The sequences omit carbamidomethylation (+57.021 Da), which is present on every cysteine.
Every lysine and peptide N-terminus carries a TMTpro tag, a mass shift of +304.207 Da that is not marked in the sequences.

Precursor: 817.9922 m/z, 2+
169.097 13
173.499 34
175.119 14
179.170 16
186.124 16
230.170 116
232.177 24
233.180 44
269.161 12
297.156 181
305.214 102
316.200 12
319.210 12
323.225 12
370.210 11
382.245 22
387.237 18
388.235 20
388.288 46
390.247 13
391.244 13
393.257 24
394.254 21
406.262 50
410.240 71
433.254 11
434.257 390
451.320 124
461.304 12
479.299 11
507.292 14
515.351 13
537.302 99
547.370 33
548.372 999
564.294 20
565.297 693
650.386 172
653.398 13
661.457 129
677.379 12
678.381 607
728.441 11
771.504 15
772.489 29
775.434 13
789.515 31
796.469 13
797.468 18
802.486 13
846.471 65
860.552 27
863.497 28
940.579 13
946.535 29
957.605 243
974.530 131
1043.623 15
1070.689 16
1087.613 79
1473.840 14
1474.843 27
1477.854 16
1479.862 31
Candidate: EMIPAQLPK, 99%
Formula: C62[13C]14H129N13[15N]4O19S
Theoretical neutral mass: 1633.9722 Da
Error: -1.5 ppm
Intensity explained: 84%
Bond coverage: 8 of 8
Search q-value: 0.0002
Protein: 2-hydroxyacyl-CoA lyase 2 (Ilvbl, A6K931)
Protein positions: 262-270
Species: Rattus norvegicus
Precursor neutral mass: 1633.970 Da
Order taken from the database: none
Peak labels:
451.320	y1
548.372	y2
661.457	y3
789.515	y4
860.552	y5
957.605	y6
1070.689	y7
434.257	b1
565.297	b2
678.381	b3
775.434	b4
846.471	b5
974.530	b6
1087.613	b7
771.504	y4-H2O
772.489	y4-NH3
940.579	y6-NH3
406.262	a1
537.302	a2
650.386	a3
946.535	a6
169.097	internal PA
297.156	internal PAQ
410.240	internal IPAQ
507.292	internal PAQLP
305.214	intact tag

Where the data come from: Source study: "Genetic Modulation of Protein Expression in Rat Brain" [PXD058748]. Sample origin: Rattus norvegicus. Experimental condition: material: whole brain. Peptides were generated by digestion with trypsin. Acquisition: HCD on Orbitrap Fusion.